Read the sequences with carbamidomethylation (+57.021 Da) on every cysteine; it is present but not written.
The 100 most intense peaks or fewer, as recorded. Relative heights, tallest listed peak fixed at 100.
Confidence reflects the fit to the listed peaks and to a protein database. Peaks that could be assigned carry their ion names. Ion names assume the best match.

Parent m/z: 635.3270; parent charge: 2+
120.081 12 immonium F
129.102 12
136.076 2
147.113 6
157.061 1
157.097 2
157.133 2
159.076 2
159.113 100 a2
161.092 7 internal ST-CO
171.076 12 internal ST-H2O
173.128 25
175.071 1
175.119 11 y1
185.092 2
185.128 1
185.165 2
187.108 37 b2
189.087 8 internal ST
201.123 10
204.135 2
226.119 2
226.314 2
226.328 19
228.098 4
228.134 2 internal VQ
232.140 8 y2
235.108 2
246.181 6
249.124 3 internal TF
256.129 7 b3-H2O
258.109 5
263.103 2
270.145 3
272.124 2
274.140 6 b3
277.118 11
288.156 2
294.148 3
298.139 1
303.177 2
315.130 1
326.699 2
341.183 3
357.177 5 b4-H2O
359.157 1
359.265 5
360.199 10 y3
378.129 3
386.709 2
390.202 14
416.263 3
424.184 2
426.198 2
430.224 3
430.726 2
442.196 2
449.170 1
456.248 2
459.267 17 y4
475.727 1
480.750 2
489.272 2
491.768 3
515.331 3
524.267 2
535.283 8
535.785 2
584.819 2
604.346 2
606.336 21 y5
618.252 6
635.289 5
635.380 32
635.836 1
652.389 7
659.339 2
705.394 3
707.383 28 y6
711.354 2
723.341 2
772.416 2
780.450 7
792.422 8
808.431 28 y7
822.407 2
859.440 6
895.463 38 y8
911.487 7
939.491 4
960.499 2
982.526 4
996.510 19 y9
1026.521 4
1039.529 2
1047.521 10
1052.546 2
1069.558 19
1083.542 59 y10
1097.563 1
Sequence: SVSTSTTFVQGR (prob. 99%)
Chemical formula: C53H88N16O20
Calculated mass: 1268.6361 Da
Precursor error: +2.7 ppm
Share of listed intensity explained: 55%
Cleavages seen: 10 of 11
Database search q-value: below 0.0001
Source protein: DnaJ heat shock protein family (Hsp40) member B2 (Dnajb2, A0A8I6A3U5)
Position in protein: 166-177
Order taken from the database: S1-V2
Likely interfering peptide: TVSAMQHVLQR [z=2] - b2 201.123, b3 288.156, y2 303.177, y3 416.263, y4 515.331, y5 652.389, y6 780.450, y7 911.487, y8 982.526, y9 1069.558

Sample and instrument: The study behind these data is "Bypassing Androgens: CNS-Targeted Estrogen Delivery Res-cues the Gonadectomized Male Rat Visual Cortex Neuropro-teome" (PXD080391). Source species: Rattus norvegicus. Sample conditions: strain: Brown Norway; material: visual cortex; treatment: orchiectomy. Protein digestion was performed with trypsin. The mass spectrometer was Orbitrap Exploris 480.